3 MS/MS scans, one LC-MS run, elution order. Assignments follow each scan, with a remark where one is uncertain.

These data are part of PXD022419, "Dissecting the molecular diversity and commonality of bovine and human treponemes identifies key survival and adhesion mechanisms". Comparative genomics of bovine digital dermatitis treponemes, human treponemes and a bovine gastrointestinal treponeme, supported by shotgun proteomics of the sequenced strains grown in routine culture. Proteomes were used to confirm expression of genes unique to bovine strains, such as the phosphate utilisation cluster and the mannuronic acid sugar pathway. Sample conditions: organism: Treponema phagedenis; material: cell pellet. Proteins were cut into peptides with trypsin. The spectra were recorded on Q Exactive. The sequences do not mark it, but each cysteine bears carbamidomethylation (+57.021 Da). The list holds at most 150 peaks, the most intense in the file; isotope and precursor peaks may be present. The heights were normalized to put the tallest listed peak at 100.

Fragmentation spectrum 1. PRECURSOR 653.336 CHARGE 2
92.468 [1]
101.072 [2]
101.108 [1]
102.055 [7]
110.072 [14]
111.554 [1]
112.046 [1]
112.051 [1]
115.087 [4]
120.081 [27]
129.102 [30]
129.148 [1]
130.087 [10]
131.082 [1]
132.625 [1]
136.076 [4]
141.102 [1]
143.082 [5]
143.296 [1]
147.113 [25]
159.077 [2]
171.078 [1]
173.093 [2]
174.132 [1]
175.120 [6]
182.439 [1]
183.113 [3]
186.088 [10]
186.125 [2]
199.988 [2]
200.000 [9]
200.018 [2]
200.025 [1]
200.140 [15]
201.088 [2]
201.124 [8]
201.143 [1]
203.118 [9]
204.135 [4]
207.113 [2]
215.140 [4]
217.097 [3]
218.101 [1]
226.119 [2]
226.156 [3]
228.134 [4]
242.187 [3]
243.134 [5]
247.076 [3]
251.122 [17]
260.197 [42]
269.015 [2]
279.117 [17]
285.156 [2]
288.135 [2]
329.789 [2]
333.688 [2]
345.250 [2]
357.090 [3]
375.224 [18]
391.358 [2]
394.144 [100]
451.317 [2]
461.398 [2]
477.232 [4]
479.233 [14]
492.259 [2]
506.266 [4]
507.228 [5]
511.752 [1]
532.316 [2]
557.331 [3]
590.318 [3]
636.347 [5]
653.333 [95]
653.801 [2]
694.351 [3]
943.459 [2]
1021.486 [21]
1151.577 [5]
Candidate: no peptide assigned

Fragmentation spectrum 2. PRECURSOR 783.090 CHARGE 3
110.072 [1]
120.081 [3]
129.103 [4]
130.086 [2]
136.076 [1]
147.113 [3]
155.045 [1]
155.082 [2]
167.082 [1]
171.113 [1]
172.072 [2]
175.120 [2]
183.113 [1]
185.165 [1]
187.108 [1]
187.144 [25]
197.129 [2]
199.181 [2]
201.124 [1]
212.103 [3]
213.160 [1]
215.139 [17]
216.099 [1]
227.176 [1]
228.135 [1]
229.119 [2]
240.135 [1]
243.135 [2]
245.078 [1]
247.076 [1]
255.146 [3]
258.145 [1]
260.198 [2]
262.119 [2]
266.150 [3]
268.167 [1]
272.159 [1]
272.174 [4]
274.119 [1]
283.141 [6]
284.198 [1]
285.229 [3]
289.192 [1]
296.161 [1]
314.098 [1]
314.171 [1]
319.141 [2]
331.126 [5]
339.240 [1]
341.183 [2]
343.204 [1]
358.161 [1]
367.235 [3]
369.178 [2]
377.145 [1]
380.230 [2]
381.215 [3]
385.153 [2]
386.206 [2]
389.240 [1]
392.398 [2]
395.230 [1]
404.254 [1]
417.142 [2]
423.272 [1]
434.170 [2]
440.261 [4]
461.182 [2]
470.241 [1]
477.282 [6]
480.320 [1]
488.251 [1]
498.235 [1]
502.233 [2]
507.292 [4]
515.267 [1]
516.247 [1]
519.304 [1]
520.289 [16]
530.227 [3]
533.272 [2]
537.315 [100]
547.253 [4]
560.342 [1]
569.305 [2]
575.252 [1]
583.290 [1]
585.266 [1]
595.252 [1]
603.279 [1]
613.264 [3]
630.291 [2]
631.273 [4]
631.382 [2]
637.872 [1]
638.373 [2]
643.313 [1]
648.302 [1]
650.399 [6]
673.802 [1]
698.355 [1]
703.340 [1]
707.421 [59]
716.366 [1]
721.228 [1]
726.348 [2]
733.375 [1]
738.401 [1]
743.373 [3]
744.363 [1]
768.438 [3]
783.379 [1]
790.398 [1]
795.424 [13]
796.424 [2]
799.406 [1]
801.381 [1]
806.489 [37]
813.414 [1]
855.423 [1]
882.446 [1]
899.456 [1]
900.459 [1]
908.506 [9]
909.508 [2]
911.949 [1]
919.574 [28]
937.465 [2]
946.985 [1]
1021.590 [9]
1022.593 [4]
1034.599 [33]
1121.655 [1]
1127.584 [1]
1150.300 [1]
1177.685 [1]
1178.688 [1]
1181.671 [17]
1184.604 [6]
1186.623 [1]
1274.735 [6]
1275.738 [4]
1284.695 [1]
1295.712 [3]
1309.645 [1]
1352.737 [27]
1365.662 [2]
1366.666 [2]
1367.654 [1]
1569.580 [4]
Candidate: TNDMLILTGNPGVLIGGNIHAAR - 0.90
Backbone bonds with an ion: 10 of 22
Order not shown by the fragments: T1-N2, M4-L5, I6-N10, G12-V13, G17-A22
Labelled peaks:
110.07: H immonium
175.12: y1
216.10: b2
314.10: b3-NH3
331.13: b3
547.25: a5
575.25: b5
637.87: y13²⁺
738.40: y7
795.42: y8
796.42: y8+i
908.51: y9
909.51: y9+i
1021.59: y10
1022.59: y10+i
1177.69: y12
1178.69: y12+i
1274.74: y13
1275.74: y13+i
1309.65: b13-NH3
Likely co-fragmented peptide: TLGNFDLVGIPPAPR [z=2] - b2 215.14, b3 272.16, y2 272.17, b4 386.21, y4 440.26, b5 533.27, y5 537.32, b6 648.30, y6 650.40, y7 707.42, y8 806.49, y9 919.57, y10 1034.60, y11 1181.67, y12 1295.71, y13 1352.74

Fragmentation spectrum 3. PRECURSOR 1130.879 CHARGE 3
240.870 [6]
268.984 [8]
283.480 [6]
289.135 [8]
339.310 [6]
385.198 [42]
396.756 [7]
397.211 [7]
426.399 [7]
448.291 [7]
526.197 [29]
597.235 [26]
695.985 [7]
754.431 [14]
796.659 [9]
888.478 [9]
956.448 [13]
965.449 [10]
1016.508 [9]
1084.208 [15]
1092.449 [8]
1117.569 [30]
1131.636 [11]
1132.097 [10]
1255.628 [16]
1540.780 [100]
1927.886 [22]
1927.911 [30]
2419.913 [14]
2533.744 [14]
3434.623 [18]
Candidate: unidentified